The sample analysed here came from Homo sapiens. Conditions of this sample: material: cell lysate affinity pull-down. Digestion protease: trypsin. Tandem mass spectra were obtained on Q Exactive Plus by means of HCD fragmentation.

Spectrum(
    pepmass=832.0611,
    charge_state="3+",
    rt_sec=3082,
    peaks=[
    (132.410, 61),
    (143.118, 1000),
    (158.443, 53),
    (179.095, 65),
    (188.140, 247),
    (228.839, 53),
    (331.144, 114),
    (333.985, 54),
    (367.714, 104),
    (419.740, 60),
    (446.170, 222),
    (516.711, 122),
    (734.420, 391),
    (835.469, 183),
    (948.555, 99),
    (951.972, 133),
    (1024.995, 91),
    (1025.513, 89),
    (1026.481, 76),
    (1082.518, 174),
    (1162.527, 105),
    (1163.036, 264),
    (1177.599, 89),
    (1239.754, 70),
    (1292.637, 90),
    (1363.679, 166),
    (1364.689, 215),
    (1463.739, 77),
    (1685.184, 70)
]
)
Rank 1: (+57.02)-LC(+57.02)DFGSASHVADNDITPYLVSR (prob. 0.40); or other (prob. 0.60)
Precursor neutral mass: 2493.161 Da
Ions assigned: {"734.420": "y6+", "367.714": "y6++", "835.469": "y7+", "948.555": "y8+", "1177.599": "y10+", "1292.637": "y11+", "1363.679": "y12+", "1024.995": "y19++", "1082.518": "y20++", "1162.527": "y21++", "331.144": "b2+", "446.170": "b3+", "516.711": "b9++", "143.118": "a1+", "1163.036": "y21++ iso1", "1364.689": "y12+ iso1"}